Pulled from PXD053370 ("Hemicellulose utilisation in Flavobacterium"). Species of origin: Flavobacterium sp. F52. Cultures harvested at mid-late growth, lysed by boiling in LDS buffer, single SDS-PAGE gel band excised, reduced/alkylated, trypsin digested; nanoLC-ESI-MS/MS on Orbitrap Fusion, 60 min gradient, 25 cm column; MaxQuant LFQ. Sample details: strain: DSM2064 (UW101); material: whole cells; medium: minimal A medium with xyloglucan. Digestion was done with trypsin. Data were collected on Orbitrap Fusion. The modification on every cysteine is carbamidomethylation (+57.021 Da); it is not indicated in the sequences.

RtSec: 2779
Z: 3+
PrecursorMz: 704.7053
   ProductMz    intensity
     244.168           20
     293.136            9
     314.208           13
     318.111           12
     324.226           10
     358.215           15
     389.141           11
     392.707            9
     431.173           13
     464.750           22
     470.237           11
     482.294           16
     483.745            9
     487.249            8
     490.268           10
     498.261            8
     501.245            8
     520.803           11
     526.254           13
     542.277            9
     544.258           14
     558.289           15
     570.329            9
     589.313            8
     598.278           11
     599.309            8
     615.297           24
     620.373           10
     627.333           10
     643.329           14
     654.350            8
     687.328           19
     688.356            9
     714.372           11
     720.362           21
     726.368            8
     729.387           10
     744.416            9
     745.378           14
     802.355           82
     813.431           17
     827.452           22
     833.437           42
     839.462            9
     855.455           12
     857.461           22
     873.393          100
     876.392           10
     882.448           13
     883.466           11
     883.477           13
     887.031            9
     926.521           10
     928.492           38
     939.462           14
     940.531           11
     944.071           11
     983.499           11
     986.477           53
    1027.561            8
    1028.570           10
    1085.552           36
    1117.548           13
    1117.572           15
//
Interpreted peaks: 873.393 -> y8, 802.355 -> y7, 986.477 -> y9, 928.492 -> b9, 1085.552 -> y10, 857.461 -> b8, 244.168 -> y2, 687.328 -> y6, 482.294 -> b5-H2O, 358.215 -> y3, 558.289 -> y5, 314.208 -> b3, 431.173 -> int(SVED), 1028.570 -> b10 isotope, 839.462 -> b8-H2O, 1027.561 -> b10, 487.249 -> y4, 726.368 -> b7-H2O
Putative peptide: SILSVEDLAVVIADEAENPK, 99%
Elemental formula: C92H154N22O34; Matched intensity: 46%; Bond coverage: 12 of 19; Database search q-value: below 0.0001; Neutral mass: 2111.094 Da